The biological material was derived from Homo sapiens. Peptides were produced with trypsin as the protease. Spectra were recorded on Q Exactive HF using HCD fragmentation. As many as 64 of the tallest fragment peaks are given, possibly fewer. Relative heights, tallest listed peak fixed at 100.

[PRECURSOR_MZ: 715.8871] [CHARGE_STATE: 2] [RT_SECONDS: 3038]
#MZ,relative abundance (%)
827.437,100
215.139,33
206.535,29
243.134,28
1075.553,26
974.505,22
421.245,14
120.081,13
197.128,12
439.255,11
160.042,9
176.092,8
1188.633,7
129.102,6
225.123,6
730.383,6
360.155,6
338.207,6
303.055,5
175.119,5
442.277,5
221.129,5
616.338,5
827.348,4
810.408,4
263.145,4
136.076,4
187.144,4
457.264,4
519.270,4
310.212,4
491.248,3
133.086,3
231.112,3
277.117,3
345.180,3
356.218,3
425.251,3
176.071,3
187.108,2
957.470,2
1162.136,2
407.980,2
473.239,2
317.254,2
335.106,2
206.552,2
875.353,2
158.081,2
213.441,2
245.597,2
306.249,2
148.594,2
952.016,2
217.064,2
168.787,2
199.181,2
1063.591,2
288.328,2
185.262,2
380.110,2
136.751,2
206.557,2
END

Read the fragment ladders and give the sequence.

The precursor m/z of 715.8871 at charge 2+ translates to a neutral mass of 1429.760 Da.

Take water plus a proton (19.018) as the start and read the y series from the C-terminus:
y1 175.119: +156.101 = R
y 442.277: +267.158 = residues left unassigned
y 616.338: +174.061 = a gap (could be A + C, or S + S, in either order)
y 730.383: +114.045 = N
y 827.437: +97.054 = P
y 974.505: +147.068 = F
y 1075.553: +101.048 = T
y 1188.633: +113.080 = L/I
Last y ion to MH+: 242.13 = a gap (could be E + L/I, or K + N, in either order)

Reading the b ions from the N-terminus, with a proton (1.007) as the start:
b2 243.134: +242.127 = a gap (could be E + L/I, or K + N, in either order)
b3 356.218: +113.084 = L/I
b4 457.264: +101.046 = T

Result: <gap 242.127>LTFPN<gap 174.061><gap 267.158>R, incomplete where a mass is shown. Read L as L or I.

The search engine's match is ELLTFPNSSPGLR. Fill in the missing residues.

242.127 Da is EL, whose residues add up to 242.127.
174.061 Da is SS, whose residues add up to 174.064.
267.158 Da is PGL, whose residues add up to 267.158.
The whole peptide comes to 1429.757 Da, against 1429.760 measured.

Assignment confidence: 99%
Matched peaks: 175.119 y1+; 442.277 y4+; 616.338 y6+; 730.383 y7+; 827.437 y8+; 974.505 y9+; 1075.553 y10+; 1188.633 y11+; 243.134 b2+; 356.218 b3+; 457.264 b4+; 425.251 y4-NH3+; 810.408 y8-NH3+; 957.470 y9-NH3+; 225.123 b2-H2O+; 338.207 b3-H2O+; 439.255 b4-H2O+; 215.139 a2+; 120.081 imm. F